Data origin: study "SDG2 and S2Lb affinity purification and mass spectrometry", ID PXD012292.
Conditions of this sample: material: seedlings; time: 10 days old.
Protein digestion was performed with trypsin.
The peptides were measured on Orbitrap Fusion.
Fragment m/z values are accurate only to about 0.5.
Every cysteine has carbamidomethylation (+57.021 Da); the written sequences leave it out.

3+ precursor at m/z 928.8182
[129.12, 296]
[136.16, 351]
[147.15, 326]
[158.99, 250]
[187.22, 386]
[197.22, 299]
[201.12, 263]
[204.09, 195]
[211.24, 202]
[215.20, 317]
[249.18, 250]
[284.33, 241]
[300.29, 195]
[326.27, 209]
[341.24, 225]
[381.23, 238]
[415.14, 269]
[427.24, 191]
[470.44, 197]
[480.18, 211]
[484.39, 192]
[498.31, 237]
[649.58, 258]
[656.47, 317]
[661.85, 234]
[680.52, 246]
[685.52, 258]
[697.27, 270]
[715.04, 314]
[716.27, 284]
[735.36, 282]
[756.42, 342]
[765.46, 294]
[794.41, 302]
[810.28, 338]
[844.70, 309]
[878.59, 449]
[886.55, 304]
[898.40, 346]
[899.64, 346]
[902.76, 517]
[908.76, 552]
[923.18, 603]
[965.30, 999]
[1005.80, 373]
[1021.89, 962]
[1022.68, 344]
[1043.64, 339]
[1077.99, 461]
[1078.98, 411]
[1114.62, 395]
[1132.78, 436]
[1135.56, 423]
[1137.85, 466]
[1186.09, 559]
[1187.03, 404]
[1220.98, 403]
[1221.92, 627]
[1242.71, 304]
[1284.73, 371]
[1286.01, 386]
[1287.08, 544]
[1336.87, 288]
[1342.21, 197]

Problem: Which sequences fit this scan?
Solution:
  LTEATNLLLEYMESFASSKPAEVLK (prob. 99%)

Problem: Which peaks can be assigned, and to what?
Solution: y17(2+) 965.30 | y18(2+) 1021.89 | p-H2O(3+) 923.18 | y21(2+) 1186.09 | y16(2+) 908.76 | y19(2+) 1077.99 | b15(2+) 878.59 | y20(2+) 1135.56 | y22(2+) 1220.98 | y23(2+) 1286.01 | a2 187.22 | Y immonium 136.16 | y1 147.15 | y6 656.47 | b2 215.20 | b2-H2O 197.22 | y1-H2O 129.12 | y13(2+) or b12(2+) 697.27 | b4 415.14 | b5-H2O 498.31 | y3-H2O 341.24 | y9(2+) 480.18 | b3-H2O 326.27 | y4-H2O 470.44

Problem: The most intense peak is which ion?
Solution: The identity of the m/z 965.30 peak is y17(2+): the last 17 residues (LEYMESFASSKPAEVLK), charge 2+.

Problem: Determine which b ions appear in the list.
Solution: b2, b4 and b15.

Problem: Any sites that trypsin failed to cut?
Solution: None present.

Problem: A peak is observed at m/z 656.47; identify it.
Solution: m/z 656.47 represents y6, namely the last 6 residues (PAEVLK), charge 1+.